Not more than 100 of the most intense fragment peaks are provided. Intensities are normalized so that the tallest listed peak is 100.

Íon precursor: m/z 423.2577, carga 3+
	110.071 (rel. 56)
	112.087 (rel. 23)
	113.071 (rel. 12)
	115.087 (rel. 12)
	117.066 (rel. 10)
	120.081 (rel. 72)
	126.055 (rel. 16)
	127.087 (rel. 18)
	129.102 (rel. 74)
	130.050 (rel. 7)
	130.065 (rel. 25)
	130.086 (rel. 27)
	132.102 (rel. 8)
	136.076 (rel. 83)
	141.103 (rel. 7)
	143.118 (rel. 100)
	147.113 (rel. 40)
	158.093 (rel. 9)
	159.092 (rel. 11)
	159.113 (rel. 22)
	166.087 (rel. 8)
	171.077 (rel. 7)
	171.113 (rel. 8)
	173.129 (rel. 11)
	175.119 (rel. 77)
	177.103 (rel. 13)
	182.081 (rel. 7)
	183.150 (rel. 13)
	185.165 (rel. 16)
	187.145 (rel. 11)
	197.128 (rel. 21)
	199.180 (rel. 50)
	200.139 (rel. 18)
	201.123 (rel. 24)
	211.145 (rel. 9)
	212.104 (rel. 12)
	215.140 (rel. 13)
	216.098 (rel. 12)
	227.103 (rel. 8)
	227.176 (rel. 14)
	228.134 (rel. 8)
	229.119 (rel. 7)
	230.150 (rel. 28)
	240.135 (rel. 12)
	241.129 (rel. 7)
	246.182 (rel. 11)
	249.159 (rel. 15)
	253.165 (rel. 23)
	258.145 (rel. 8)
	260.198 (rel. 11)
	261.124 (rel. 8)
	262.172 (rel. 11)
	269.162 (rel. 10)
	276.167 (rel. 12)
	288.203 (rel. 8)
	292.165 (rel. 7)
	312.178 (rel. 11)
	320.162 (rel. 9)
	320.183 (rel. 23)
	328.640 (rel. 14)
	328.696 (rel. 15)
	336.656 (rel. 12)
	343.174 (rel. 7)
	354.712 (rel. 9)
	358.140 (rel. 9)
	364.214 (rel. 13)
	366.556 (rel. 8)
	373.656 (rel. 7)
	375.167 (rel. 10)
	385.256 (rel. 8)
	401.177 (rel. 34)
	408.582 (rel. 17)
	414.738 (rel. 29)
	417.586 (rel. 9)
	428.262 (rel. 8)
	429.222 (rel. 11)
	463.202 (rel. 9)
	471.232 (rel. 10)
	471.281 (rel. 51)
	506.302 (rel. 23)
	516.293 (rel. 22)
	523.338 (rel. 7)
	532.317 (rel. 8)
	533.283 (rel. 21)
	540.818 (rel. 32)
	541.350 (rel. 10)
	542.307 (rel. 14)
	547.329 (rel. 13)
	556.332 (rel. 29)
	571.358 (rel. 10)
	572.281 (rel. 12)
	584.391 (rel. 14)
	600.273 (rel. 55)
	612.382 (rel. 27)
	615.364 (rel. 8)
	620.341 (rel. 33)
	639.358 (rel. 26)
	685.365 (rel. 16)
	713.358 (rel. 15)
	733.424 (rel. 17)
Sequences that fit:
1. (+57.02)-LRLTAPLRDR: 0.65
Measured neutral mass: 1266.751 Da
Fragment matches: immonium R-NH3 = 112.09; a1 = 143.12; y1-NH3 = 158.09; b1 = 171.11; y1 = 175.12; b4-H2O(2+) = 262.17; y5-NH3(2+) = 320.18; y5(2+) = 328.70; y6(2+) = 364.21; y9(3+) = 366.56; y7(2+) = 414.74; precursor-NH3(3+) = 417.59; y3-NH3 = 429.22; y8(2+) = 471.28; b4-H2O = 523.34; y9-NH3(2+) = 540.82; b4 = 541.35; y4-NH3 = 542.31; b9(2+) = 547.33; a5 = 584.39; b5 = 612.38; y5-NH3 = 639.36

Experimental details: Taxon: Bos taurus. Protease for the digest: trypsin. Peptides were fragmented with HCD and the spectra were recorded on Orbitrap Exploris 480.